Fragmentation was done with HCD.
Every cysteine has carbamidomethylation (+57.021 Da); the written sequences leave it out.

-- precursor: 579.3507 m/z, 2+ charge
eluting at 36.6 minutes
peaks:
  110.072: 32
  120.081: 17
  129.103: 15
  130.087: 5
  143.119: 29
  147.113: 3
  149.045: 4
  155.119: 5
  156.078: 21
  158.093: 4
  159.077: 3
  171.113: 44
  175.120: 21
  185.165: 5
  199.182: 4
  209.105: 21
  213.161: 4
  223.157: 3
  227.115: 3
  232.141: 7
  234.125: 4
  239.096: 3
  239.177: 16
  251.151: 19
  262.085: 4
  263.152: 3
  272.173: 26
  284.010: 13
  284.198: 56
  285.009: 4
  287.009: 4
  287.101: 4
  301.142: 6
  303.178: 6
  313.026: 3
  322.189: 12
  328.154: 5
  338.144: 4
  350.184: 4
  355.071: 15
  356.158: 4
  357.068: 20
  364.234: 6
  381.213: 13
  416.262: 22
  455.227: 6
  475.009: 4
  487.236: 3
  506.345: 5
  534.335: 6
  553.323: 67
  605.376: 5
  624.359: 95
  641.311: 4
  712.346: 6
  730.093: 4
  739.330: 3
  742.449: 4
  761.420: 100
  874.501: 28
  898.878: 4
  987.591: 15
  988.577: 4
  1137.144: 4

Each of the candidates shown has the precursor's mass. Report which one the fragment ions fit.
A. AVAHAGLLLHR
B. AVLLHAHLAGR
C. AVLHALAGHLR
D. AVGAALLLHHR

Option B: AVLLHAHLAGR. The b and y ions that match come to 3 for A, 13 for B, 7 for C and 3 for D.

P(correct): 99%
Identified fragments: 761.420 is y7, 624.359 is y6, 553.323 is y5, 284.198 is b3, 171.113 is b2, 110.072 is immonium H, 143.119 is a2, 874.501 is y8, 416.262 is y4, 209.105 is int(HA), 175.120 is y1, 251.151 is int(LH), 987.591 is y9, 381.213 is y7++, 322.189 is int(LHA), 232.141 is y2, 364.234 is int(LLH), 303.178 is y3, 185.165 is int(VL-CO), 605.376 is b6, 158.093 is y1-NH3, 213.161 is int(VL), 223.157 is int(LH-CO)